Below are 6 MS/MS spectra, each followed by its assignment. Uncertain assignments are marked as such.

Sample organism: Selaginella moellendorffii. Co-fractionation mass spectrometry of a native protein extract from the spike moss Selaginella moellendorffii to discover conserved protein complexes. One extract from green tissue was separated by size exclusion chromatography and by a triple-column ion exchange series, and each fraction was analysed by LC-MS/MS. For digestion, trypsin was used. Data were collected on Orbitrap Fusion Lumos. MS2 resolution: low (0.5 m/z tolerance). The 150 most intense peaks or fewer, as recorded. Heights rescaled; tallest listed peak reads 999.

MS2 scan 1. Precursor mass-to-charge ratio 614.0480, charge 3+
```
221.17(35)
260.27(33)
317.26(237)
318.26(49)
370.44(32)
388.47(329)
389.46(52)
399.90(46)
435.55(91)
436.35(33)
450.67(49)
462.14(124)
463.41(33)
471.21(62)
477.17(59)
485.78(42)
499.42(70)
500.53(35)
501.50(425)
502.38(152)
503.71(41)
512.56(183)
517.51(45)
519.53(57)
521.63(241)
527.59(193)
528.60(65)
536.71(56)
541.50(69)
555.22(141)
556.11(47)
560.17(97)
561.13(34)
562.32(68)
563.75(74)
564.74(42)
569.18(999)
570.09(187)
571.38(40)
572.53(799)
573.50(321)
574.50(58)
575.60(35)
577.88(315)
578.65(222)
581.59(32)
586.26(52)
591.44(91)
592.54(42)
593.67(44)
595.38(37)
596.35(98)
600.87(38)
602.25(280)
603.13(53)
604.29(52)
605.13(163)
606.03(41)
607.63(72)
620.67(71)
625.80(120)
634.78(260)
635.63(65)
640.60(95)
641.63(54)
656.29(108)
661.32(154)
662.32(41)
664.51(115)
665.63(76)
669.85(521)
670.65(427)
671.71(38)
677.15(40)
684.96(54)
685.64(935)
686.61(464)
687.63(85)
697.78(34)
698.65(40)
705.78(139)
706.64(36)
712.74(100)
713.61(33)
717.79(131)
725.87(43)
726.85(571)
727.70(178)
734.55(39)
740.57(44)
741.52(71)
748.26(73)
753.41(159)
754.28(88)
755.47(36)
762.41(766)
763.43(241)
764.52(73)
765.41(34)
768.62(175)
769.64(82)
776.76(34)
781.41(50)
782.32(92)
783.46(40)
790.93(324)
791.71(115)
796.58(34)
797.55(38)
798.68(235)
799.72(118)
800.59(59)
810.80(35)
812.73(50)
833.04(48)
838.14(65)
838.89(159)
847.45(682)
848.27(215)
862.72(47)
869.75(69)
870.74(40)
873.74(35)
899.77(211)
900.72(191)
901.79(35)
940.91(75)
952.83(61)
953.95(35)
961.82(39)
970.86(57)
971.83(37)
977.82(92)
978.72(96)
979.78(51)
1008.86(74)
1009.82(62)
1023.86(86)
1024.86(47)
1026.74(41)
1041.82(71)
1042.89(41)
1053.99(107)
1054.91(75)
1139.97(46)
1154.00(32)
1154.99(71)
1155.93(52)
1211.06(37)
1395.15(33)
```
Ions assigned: 260.27 (y(2) +LK); 317.26 (y(3) +G); 388.47 (y(4) +A); 501.50 (y(5) +L); 572.53 (y(6) +A); 685.64 (y(7) +L); 798.68 (y(8) +L); 899.77 (y(9) +T); 970.86 (y(10) +A); 499.42 (b(4)); 768.62 (b(7) +GIV); 869.75 (b(8) +T); 435.55 (b(8)^2+); 1041.82 (b(10) +AT); 521.63 (b(10)^2+); 577.88 (b(11)^2+ +L); 634.78 (b(12)^2+ +L); 669.85 (b(13)^2+ +A); 726.85 (b(14)^2+ +L); 762.41 (b(15)^2+ +A); 790.93 (b(16)^2+ +G); 847.45 (b(17)^2+ +L); 462.14 (b(9)-H2O^2+); 512.56 (b(10)-H2O^2+); 569.18 (b(11)-H2O^2+); 717.79 (b(14)-H2O^2+); 389.46 (y(4) isotope); 502.38 (y(5) isotope); 573.50 (y(6) isotope); 686.61 (y(7) isotope); 769.64 (b(7) isotope); 870.74 (b(8) isotope); 971.83 (y(10) isotope); 1042.89 (b(10) isotope)
ID: KLQEGIVTATLLALAGLK with an M+1 precursor (90%); or KLQ(+0.98)EGIVTATLLALAGLK (10%)
Modified residues: none

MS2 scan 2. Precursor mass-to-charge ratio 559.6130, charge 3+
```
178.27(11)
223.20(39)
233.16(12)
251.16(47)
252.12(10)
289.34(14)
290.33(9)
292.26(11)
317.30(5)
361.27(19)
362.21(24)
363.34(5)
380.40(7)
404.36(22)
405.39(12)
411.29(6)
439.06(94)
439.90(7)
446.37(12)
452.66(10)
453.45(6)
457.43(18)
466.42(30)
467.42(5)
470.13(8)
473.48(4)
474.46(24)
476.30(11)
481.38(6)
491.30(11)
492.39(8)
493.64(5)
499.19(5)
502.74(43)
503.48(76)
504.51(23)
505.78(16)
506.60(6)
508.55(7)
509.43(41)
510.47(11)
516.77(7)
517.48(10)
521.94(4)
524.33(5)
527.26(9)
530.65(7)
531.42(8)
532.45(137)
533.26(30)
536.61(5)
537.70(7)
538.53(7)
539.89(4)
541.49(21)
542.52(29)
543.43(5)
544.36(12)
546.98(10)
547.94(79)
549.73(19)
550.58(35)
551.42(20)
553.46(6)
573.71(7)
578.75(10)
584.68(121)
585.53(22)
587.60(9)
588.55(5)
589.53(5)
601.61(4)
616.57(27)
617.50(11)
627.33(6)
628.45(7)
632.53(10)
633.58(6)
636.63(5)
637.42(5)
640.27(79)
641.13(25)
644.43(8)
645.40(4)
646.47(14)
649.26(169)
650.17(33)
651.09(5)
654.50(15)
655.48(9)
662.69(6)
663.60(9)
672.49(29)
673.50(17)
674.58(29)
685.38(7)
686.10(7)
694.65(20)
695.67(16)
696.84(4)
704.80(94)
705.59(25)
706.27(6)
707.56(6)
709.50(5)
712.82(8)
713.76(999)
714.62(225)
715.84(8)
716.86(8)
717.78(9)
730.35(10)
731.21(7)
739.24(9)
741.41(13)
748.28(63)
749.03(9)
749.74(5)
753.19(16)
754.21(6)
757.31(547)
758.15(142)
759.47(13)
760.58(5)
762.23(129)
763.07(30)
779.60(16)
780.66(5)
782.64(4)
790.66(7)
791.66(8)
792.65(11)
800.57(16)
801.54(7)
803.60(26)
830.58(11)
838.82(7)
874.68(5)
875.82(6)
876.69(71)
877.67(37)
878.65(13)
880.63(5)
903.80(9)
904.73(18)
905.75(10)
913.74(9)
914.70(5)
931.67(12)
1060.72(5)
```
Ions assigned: 404.36 (y(4)); 503.48 (y(5) +V); 616.57 (y(6) +L); 876.69 (y(8) +PY); 439.06 (y(8)^2+); 584.68 (y(10)^2+ +YK); 649.26 (y(11)^2+ +E); 713.76 (y(12)^2+ +E); 757.31 (y(13)^2+ +S); 251.16 (b(2) +YS); 509.43 (b(4) +EE); 672.49 (b(5) +Y); 694.65 (b(11)^2+); 704.80 (y(12)-H2O^2+); 362.21 (b(3)-H2O); 223.20 (a(2)); 363.34 (b(3)-H2O isotope); 504.51 (y(5) isotope); 510.47 (b(4) isotope); 617.50 (y(6) isotope); 673.50 (b(5) isotope); 877.67 (y(8) isotope)
ID: YSEEYKPYLVDAAK with an M+1 precursor (99%)
Modified residues: none

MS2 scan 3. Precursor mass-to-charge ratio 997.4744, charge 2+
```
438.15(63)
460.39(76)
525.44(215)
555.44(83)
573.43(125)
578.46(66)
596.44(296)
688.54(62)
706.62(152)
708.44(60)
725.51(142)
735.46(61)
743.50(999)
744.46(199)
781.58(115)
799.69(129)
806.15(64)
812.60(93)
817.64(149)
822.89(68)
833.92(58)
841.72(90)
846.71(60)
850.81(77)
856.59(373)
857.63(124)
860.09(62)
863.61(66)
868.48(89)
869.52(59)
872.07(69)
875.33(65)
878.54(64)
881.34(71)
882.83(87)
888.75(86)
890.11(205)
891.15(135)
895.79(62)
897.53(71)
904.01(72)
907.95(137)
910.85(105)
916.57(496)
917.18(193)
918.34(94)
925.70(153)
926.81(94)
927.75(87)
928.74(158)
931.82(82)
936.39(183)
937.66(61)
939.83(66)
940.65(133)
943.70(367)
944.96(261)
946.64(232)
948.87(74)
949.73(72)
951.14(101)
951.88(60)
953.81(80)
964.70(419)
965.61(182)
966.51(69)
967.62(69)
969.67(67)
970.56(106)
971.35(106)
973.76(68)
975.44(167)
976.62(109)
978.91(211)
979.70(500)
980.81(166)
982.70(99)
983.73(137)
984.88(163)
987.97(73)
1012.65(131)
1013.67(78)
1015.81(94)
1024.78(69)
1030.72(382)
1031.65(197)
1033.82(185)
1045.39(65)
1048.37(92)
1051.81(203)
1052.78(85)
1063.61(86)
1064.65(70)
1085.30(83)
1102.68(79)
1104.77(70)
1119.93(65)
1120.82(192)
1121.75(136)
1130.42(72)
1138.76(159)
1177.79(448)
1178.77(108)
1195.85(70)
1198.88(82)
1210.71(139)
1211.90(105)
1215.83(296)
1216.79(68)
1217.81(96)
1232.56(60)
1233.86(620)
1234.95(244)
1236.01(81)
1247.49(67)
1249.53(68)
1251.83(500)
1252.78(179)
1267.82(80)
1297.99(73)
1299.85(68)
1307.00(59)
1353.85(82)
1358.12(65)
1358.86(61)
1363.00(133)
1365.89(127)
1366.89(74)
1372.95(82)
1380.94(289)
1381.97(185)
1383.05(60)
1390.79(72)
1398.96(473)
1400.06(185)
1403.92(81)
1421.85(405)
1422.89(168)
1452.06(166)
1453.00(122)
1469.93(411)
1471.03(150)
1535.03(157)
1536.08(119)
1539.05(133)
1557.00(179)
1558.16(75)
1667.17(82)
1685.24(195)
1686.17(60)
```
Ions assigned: 525.44 (y(5)); 596.44 (y(6) +A); 743.50 (y(7) +F); 856.59 (y(8) +L); 943.70 (y(9) +S); 1030.72 (y(10) +S); 1177.79 (y(11) +F); 1421.85 (y(13) +DE); 1535.03 (y(14) +I); 460.39 (b(5)); 573.43 (b(6) +I); 688.54 (b(7) +D); 817.64 (b(8) +E); 964.70 (b(9) +F); 1051.81 (b(10) +S); 1138.76 (b(11) +S); 1251.83 (b(12) +L); 1398.96 (b(13) +F); 1469.93 (b(14) +A); 1557.00 (b(15) +S); 578.46 (y(6)-H2O); 725.51 (y(7)-H2O); 925.70 (y(9)-H2O); 1012.65 (y(10)-H2O); 555.44 (b(6)-H2O); 946.64 (b(9)-H2O); 1233.86 (b(12)-H2O); 1380.94 (b(13)-H2O); 744.46 (y(7) isotope); 857.63 (y(8) isotope); 926.81 (y(9)-H2O isotope); 965.61 (b(9) isotope); 1031.65 (y(10) isotope); 1052.78 (b(10) isotope); 1178.77 (y(11) isotope); 1234.95 (b(12)-H2O isotope); 1252.78 (b(12) isotope); 1381.97 (b(13)-H2O isotope); 1400.06 (b(13) isotope); 1422.89 (y(13) isotope); 1471.03 (b(14) isotope); 1536.08 (y(14) isotope); 1558.16 (b(15) isotope)
ID: TASTVIDEFSSLFASQFGS (99%)
Modified residues: none
Precursor error: +1.3 ppm
Termini: one end was not made by the enzyme

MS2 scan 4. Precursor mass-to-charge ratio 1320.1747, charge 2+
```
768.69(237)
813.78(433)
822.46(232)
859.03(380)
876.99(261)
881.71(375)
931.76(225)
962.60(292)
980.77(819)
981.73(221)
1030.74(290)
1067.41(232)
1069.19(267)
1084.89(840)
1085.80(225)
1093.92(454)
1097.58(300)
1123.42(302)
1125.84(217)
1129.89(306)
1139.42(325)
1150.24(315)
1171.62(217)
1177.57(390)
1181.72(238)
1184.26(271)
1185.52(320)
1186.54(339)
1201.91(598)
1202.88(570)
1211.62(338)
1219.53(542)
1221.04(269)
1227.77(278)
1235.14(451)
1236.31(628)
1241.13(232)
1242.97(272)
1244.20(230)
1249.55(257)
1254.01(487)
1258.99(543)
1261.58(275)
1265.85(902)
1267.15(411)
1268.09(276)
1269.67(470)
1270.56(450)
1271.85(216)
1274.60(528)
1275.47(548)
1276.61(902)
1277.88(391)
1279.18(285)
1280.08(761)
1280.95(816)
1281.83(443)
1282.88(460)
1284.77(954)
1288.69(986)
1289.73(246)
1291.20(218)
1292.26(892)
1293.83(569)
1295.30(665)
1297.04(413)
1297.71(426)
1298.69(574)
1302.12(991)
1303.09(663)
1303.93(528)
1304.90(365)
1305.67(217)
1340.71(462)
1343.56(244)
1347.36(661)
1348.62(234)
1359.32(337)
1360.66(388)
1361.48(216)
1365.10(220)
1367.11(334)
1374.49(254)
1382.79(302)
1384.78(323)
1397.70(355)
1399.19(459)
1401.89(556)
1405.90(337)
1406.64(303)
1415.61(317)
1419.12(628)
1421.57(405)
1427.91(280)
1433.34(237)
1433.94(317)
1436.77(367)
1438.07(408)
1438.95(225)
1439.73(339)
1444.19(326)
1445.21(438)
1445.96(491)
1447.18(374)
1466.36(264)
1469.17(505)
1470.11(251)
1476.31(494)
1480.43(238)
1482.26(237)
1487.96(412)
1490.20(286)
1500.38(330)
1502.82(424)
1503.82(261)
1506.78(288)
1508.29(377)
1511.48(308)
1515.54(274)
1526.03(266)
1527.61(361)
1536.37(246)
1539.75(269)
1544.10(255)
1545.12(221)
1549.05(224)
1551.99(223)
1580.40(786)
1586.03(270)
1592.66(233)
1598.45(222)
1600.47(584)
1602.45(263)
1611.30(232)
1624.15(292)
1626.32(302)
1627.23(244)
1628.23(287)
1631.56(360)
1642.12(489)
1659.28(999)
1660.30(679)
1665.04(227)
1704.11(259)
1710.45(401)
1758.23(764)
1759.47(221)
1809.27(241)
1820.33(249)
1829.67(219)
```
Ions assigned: none made
ID: none found

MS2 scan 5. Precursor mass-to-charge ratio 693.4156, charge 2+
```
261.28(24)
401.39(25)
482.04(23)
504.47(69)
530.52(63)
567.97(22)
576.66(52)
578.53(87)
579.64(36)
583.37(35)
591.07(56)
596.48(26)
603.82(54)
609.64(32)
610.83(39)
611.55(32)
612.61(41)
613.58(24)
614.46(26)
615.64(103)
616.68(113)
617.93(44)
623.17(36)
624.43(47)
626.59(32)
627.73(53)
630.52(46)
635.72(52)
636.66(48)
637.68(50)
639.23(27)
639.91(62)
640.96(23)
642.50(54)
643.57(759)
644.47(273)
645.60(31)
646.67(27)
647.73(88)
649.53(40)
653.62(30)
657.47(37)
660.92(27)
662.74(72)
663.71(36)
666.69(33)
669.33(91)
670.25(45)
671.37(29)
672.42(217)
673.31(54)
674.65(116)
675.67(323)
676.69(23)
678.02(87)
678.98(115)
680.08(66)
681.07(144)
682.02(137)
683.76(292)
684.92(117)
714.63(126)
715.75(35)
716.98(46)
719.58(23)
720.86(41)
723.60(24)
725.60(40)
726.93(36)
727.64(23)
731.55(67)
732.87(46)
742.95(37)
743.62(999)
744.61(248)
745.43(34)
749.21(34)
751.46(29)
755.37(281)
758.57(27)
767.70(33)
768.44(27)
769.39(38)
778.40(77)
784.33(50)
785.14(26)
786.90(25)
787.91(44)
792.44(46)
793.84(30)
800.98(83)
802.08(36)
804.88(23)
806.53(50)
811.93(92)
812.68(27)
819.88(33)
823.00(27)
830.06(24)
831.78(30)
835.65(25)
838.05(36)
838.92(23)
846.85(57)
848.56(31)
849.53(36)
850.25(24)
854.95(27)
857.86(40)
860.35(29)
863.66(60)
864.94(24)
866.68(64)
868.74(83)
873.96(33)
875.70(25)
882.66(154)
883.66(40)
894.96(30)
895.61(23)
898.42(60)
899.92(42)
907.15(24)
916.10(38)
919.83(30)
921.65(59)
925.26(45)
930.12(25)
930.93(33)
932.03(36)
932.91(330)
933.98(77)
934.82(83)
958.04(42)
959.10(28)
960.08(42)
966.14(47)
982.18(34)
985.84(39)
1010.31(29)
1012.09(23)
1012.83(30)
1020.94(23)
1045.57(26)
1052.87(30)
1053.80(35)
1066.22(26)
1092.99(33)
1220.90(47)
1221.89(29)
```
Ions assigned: 504.47 (y(4)); 672.42 (y(6) +PA); 743.62 (y(7) +A); 261.28 (b(2) +FI); 643.57 (b(6)); 714.63 (b(7) +A); 882.66 (b(9) +PA); 615.64 (a(6)); 644.47 (b(6) isotope); 673.31 (y(6) isotope); 715.75 (b(7) isotope); 744.61 (y(7) isotope); 883.66 (b(9) isotope)
ID: FILLGVAPAPLQF (90%)
Modified residues: none
Precursor error: +3.5 ppm
Termini: one end was not made by the enzyme

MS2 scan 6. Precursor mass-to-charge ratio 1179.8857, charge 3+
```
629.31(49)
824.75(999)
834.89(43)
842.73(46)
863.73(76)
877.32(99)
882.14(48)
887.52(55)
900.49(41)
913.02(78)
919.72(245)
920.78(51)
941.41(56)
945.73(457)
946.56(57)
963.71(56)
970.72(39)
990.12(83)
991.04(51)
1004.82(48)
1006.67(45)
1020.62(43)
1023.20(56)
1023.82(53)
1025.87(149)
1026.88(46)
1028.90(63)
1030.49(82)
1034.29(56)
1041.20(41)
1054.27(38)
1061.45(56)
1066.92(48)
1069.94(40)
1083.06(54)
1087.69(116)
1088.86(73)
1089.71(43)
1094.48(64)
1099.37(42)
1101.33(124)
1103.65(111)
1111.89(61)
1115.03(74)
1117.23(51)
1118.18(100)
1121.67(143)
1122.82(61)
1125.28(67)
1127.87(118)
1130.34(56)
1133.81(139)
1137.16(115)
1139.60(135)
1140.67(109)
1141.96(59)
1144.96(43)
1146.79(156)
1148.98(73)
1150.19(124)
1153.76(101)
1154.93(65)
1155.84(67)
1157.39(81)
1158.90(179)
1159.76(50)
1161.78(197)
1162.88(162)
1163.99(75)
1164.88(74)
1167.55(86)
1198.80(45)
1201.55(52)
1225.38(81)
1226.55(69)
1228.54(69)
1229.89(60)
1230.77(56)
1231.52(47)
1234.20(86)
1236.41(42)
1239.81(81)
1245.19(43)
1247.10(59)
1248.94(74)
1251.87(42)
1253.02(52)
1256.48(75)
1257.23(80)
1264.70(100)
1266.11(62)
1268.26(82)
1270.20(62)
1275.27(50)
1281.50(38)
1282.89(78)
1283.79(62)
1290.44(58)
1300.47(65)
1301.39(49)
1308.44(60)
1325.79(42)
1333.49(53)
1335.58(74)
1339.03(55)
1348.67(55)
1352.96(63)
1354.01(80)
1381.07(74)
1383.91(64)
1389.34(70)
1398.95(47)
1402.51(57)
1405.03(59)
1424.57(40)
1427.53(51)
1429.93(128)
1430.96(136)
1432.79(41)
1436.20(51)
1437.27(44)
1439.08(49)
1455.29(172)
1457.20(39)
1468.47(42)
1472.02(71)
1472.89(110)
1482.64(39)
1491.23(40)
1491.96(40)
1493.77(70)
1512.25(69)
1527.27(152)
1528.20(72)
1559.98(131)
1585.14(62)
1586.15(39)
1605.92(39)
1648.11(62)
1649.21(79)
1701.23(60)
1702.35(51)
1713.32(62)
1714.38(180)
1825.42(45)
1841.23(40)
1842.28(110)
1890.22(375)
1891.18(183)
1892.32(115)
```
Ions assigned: none made
ID: unknown